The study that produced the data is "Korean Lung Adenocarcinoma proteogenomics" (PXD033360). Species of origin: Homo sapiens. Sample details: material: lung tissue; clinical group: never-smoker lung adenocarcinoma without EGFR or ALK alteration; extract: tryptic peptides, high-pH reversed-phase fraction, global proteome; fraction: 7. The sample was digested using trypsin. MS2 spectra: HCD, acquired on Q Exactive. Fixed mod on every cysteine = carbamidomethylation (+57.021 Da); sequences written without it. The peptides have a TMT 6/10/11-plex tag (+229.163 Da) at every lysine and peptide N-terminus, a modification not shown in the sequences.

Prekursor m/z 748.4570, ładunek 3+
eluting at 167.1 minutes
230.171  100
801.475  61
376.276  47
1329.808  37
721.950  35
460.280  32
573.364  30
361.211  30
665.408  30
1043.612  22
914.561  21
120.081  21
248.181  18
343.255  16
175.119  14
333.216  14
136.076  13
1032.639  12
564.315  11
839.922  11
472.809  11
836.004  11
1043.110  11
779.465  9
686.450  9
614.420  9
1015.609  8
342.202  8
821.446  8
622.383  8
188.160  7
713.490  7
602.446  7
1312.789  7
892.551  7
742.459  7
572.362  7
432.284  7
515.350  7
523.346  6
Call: MVLLDLPSISSQVVRK
Probability: 0.99
Alternatives: none
PTMs: only the fixed ones
Precursor mass error: +0.1 ppm
From protein: Vacuolar protein sorting-associated protein 53 homolog (VPS53, Q5VIR6)
Stretches of unproven order: P7-I9, S10-R15
Assignments: y_1 at 376.276 | y_7 at 1032.639 | y_10 at 1329.808 | y_10++ at 665.408 | y_11++ at 721.950 | y_12++ at 779.465 | y_13++ at 836.004 | y_14++ at 892.551 | b_1 at 361.211 | b_2 at 460.280 | b_3 at 573.364 | b_4 at 686.450 | b_5 at 801.475 | b_6 at 914.561 | y_2-NH3 at 515.350 | y_3-NH3 at 614.420 | y_4-NH3 at 713.490 | y_7-NH3 at 1015.609 | y_10-NH3 at 1312.789 | a_1 at 333.216 | a_2 at 432.284 | prec-H2O+++ at 742.459 | LLD internal at 342.202 | cleaved tag at 230.171